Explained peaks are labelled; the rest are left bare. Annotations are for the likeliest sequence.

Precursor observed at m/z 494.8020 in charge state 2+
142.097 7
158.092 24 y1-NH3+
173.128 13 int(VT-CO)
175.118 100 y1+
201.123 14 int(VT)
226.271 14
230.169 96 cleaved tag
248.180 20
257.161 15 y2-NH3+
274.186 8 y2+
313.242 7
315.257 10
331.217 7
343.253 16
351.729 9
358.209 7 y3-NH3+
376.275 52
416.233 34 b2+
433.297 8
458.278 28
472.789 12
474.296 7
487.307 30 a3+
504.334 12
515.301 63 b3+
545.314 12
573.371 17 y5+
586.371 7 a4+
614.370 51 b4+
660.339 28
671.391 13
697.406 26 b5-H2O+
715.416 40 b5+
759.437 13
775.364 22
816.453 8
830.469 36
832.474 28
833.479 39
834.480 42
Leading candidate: [+229.1629]-GEVVTVR - 99%
Precursor error: -2.2 ppm
Share of listed intensity explained: 55%
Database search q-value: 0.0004
Protein's organism: Homo sapiens
Neutral mass: 987.589 Da
Order not fixed by the main ion series: G1-E2

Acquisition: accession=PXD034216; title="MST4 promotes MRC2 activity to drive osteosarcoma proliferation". Species sampled: Homo sapiens. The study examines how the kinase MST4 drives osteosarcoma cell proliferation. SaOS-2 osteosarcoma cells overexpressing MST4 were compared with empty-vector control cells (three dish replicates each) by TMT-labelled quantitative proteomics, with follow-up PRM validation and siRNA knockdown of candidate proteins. Recorded for this sample: strain: SaOS-2; material: osteosarcoma cells; tmt mix: MST4 overexpression and empty vector control, three replicates each. Proteins were cut into peptides with trypsin. The instrument in this experiment was Orbitrap Fusion; ions were fragmented by HCD.